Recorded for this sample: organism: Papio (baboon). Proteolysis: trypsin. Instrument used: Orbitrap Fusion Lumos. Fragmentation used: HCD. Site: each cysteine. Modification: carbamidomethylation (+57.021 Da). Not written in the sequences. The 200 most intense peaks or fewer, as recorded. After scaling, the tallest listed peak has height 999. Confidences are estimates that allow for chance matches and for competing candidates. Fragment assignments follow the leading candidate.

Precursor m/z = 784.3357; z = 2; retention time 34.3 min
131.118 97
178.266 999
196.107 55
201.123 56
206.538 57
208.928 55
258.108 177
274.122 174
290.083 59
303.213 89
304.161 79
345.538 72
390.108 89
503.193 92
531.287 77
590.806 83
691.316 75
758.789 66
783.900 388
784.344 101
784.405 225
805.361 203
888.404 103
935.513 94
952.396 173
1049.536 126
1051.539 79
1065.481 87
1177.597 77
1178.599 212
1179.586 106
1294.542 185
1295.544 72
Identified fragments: b2 (274.122), y2 (304.161), internal CND (390.108), b4 (503.193), y4 (531.287), y5 (691.316), y6 (805.361), y7 (952.396), y8 (1065.481), y10 (1294.542), y10 M+1 (1295.544)
Best match: LCNDLM(+15.99)NCVQER - firm, 99%
Calculated mass: 1566.6589 Da; Backbone bonds with an ion: 7 of 11; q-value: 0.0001; From protein: Protein kinase C and casein kinase substrate in neurons protein 1 (PACSIN1, A0A096NHL6); Location: 38-49; Residues whose order the peaks leave open: L1-C2, N3-D4, V9-Q10, E11-R12